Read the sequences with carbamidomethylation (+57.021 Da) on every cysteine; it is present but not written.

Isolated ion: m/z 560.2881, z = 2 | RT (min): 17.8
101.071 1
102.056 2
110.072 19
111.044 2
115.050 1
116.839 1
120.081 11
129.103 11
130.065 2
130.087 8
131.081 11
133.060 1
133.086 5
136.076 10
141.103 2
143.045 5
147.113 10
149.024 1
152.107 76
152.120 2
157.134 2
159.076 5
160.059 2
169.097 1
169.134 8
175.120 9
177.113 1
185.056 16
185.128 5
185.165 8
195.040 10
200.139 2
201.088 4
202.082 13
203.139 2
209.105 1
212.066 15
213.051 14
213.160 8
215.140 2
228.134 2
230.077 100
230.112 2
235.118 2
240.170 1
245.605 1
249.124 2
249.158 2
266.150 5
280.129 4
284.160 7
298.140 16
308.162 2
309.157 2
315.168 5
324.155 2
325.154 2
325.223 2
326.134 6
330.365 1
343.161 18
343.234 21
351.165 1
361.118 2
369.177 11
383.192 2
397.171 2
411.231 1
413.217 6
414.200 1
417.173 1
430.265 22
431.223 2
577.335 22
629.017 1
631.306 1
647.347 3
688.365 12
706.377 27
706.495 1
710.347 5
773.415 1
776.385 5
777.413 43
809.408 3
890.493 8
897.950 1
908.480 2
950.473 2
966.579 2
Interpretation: DNLAEFSK[+68.0262]K (prob. 99%)
Molecular formula: C50H78N12O17
Calculated mass: 1118.5608 Da
Mass error: +0.8 ppm
Protein's organism: Escherichia coli
Measured neutral mass: 1118.562 Da
Annotation:
E immonium: 102.056
F immonium: 120.081
y_1-H2O+: 129.103
y_1-NH3+: 130.087
y_1+: 147.113
internal LA-CO: 157.134
internal LA: 185.128
internal NL-CO: 200.139
internal AE: 201.088
a_2+: 202.082
b_2-H2O+: 212.066
b_2-NH3+: 213.051
internal NL: 228.134
b_2+: 230.077
internal SK[+68.0262]-H2O: 266.150
internal SK[+68.0262]: 284.160
a_3+: 315.168
b_3-H2O+: 325.154
y_2-H2O+: 325.223
b_3-NH3+: 326.134
b_3+: 343.161
y_2+: 343.234
b_4-NH3+: 397.171
b_4+: 414.200
y_3+: 430.265
y_4+: 577.335
y_5-H2O+: 688.365
y_5+: 706.377
y_6+: 777.413
y_7+: 890.493

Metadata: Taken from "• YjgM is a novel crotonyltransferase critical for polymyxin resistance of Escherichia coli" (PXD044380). In terms of species, the sample is from Escherichia coli. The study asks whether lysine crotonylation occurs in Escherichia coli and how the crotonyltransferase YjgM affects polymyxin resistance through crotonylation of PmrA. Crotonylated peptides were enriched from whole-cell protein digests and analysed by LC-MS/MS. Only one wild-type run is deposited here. Experimental condition: material: whole-cell protein; genotype: wild type; extract: crotonyl-lysine peptide enrichment. The proteins underwent trypsin digestion. Tandem mass spectra were obtained on Q Exactive by means of HCD fragmentation.